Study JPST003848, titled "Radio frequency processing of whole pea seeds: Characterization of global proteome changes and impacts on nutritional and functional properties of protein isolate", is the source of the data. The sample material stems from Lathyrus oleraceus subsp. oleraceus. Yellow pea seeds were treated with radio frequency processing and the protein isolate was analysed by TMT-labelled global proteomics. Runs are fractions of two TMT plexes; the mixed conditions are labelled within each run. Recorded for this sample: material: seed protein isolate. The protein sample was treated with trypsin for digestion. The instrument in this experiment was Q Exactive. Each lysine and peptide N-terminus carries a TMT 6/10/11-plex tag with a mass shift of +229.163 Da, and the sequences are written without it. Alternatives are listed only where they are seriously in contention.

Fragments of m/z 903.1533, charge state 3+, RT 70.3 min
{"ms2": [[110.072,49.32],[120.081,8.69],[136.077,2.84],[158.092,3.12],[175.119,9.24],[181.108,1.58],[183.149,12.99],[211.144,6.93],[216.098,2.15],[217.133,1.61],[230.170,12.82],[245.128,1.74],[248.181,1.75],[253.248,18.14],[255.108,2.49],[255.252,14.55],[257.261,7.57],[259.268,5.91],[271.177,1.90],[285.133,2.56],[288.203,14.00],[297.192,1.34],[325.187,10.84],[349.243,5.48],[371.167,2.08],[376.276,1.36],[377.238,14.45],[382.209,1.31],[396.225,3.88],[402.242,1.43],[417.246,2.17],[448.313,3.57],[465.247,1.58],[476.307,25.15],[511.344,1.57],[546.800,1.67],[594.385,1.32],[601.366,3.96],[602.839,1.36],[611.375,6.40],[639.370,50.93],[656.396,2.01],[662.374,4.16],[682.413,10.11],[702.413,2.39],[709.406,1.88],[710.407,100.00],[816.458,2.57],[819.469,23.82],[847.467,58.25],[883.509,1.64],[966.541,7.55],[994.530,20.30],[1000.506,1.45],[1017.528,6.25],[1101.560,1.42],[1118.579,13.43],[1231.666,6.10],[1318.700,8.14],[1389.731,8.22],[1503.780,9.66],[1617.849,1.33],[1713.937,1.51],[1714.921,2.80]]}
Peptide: FVYAHFPINASITNSNTAIEIR
Posterior probability: 99%
Alternative assignments: none close
Mods: only the fixed ones; Monoisotopic mass: 2706.4332 Da; Intensity explained: 84%; From protein: 60S ribosomal protein L9 (KIW84_021939, A0A9D4Y9Y6); Measured neutral mass: 2706.438 Da; Order not shown by the fragments: P7-I8, N9-S11, N14-S15, A18-I19
Assignments:
710.407: b4
847.467: b5
639.370: b3
110.072: Imm-H
476.307: b2
819.469: a5
994.530: b6
377.238: b1
288.203: y2
1118.579: y10
183.149: internal PI-CO
230.170: whole tag
325.187: internal PIN
682.413: a4
1503.780: y14
175.119: y1
120.081: Imm-F
966.541: a6
211.144: internal PI
611.375: a3
1017.528: y9
1231.666: y11
349.243: a1
601.366: y5
396.225: internal PINA
448.313: a2
158.092: y1-NH3
136.077: Imm-Y
816.458: y7
285.133: internal HF
702.413: y6
417.246: y3
216.098: internal TN
271.177: y2-NH3
245.128: internal FP
217.133: internal FP-CO
1000.506: y9-NH3
1101.560: y10-NH3
602.839: b8++